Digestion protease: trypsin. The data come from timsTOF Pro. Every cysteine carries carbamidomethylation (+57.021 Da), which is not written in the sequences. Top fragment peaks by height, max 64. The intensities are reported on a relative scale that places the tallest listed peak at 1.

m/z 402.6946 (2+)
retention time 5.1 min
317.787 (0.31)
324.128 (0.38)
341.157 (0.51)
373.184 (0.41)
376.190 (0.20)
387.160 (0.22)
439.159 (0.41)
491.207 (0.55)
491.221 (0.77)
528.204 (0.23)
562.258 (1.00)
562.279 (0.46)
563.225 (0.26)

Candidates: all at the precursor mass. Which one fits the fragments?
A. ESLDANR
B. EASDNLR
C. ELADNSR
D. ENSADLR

C, sequence ELADNSR. Count of matched b and y ions: 0 for A, 0 for B, 3 for C and 0 for D.

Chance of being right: 0.99
Assignments: y3+ = 376.190 | y4+ = 491.221 | y5+ = 562.258